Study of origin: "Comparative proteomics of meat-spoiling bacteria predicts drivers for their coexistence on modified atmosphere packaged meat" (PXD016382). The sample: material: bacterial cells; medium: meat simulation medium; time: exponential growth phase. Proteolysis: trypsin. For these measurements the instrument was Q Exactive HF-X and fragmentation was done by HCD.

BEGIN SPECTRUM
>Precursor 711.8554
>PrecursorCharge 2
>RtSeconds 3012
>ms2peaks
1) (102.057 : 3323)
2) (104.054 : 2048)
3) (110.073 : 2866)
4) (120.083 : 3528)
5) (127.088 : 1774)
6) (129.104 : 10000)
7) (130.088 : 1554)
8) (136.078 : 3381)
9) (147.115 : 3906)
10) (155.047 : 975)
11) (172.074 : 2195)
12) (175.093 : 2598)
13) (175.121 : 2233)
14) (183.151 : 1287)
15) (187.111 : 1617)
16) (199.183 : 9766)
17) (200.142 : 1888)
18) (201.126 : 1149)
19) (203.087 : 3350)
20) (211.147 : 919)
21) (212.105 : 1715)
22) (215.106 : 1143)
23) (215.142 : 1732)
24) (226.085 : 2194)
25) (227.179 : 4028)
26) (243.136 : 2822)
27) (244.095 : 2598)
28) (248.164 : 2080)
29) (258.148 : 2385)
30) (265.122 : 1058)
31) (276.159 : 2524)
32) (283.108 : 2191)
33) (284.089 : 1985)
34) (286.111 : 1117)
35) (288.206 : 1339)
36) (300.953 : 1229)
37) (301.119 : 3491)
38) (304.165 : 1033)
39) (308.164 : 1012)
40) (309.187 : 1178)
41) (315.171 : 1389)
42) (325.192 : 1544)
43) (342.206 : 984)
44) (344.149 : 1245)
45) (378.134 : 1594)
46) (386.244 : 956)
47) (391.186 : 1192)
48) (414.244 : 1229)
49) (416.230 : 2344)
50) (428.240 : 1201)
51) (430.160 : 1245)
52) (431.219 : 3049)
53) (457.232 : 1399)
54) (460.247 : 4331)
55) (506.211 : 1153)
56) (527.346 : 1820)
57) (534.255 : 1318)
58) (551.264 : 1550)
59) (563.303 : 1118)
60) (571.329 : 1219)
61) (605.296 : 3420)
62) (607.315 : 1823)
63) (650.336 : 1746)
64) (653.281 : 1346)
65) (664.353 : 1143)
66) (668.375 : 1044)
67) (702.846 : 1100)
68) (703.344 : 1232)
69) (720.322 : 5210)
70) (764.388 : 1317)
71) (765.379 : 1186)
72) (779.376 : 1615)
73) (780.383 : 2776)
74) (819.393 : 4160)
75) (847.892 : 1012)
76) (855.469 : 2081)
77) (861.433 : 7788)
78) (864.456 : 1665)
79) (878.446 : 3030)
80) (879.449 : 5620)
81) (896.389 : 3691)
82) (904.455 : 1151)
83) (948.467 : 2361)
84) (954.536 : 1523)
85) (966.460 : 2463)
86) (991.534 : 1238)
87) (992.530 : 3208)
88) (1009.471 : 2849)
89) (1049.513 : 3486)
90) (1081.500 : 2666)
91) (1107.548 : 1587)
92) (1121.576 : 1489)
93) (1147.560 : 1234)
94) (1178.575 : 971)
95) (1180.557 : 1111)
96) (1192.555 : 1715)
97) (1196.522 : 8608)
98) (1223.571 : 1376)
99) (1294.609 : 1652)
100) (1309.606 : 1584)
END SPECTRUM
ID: ILDDFVDATEER, very high
Mods: none | Molecular formula: C61H95N15O24 | Mass error: +20.2 ppm | Share of listed intensity explained: 27% | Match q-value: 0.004
Identified fragments: 102.057 E immonium; 120.083 F immonium; 175.121 y1; 199.183 a2; 227.179 b2; 304.165 y2; 342.206 b3; 344.149 int LDD; 378.134 int DDF; 457.232 b4; 534.255 y4; 605.296 y5; 702.846 p-H2O²⁺; 703.344 p-H2O²⁺ M+1; 720.322 y6; 819.393 y7; 966.460 y8; 1081.500 y9; 1196.522 y10; 1309.606 y11
Probably co-isolated: KADVIGWFDDEK (2+, m/z 711.85): 147.115 y1; 200.142 b2; 276.159 y2; 315.171 b3; 391.186 y3; 506.211 y4; 653.281 y5; 896.389 y7; 1009.471 y8; 1147.560 b10; 1223.571 y10; 1294.609 y11